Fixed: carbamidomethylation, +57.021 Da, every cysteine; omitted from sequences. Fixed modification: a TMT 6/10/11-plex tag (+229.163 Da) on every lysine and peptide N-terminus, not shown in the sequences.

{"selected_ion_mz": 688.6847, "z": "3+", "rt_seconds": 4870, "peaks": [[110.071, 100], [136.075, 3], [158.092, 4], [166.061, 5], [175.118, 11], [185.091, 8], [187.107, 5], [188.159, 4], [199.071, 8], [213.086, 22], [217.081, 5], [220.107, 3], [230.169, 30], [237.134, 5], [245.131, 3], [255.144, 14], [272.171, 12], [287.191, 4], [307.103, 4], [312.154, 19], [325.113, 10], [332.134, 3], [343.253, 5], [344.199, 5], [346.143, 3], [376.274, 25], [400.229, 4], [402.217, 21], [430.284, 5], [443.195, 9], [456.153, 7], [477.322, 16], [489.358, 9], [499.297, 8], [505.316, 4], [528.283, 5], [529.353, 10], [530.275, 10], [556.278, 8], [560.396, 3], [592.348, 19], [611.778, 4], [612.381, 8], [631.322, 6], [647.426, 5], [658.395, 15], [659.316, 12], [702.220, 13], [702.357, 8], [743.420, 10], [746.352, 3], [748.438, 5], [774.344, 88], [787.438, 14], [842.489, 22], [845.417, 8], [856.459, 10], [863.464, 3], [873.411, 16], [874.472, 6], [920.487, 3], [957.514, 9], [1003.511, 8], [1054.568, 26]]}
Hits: {"GDQEN[Deamidated]VHPDVMLVQPR": "confident, 99%"}
Modifications: deamidation on N5 | Precursor error: +0.7 ppm | Explained intensity: 67% | Backbone bonds with an ion: 15 of 15 | Protein: Importin subunit beta-1 (KPNB1, Q14974) | Residues: 778-793 | Species: Homo sapiens | Precursor neutral mass: 2063.032 Da | Order not fixed by the main ion series: none
Fragment ions: 175.118 y1+ | 272.171 y2+ | 400.229 y3+ | 499.297 y4+ | 612.381 y5+ | 743.420 y6+ | 842.489 y7+ | 957.514 y8+ | 1054.568 y9+ | 287.191 b1+ | 402.217 b2+ | 530.275 b3+ | 659.316 b4+ | 774.344 b5+ | 873.411 b6+ | 611.778 b9++ | 158.092 y1-NH3+ | 255.144 y2-NH3+ | 631.322 a4+ | 746.352 a5+ | 845.417 a6+ | 185.091 internal-PD-CO | 213.086 internal-PD | 237.134 internal-VH | 245.131 internal-ML | 312.154 internal-PDV | 344.199 internal-VML | 346.143 internal-DVM | 443.195 internal-PDVM | 556.278 internal-PDVML | 110.071 H immonium | 230.169 tag ion

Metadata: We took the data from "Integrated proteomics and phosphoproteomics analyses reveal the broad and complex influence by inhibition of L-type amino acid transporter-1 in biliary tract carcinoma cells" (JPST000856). The sample analysed here came from Homo sapiens. The sample: strain: KKU-213; material: biliary tract cancer cells; extract: whole proteome. Cleavage enzyme: trypsin. MS used: Q Exactive.